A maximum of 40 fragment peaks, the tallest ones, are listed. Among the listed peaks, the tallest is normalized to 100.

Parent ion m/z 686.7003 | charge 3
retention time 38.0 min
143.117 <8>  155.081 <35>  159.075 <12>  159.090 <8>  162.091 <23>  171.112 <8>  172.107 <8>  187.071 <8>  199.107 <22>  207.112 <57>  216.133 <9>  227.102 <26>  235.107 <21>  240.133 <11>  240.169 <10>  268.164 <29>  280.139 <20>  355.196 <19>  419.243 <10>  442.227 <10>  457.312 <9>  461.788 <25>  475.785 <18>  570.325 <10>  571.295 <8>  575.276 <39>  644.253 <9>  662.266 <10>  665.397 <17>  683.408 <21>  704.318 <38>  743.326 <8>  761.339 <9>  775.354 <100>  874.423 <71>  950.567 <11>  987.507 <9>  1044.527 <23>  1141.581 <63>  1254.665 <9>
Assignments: y5 = 575.276, y6 +E = 704.318, y7 +A = 775.354, y8 +V = 874.423, y9 +I = 987.507, y10 +G = 1044.527, y11 +P = 1141.581, y11(2+) = 571.295, y12 +L = 1254.665, b2 +FS = 235.107, a2 = 207.112, internal GI-CO = 143.117, internal PG = 155.081, internal EG-CO = 159.075, internal GI = 171.112, internal EG = 187.071, internal PE-CO = 199.107, internal KS = 216.133, internal PE = 227.102, internal LPG = 268.164, internal PEK = 355.196, internal SPEK = 442.227, internal KSKL = 457.312, internal PEKSK = 570.325, internal PEKSKL = 683.408
Call: FSPEKSKLPGIVAEGRDDL
Probability: 99%
Next best: none in contention
PTMs: none | Molecular formula: C91H148N24O30 | Calculated mass: 2057.0793 Da | Explained intensity: 77% | Bond coverage: 9 of 18 | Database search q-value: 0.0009 | Protein match: Antithrombin-III (SERPINC1, P01008) | Residues: 376-394

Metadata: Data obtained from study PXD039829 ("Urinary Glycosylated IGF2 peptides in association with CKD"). Organism of origin: Homo sapiens. These peptides were analyzed without prior protease digestion.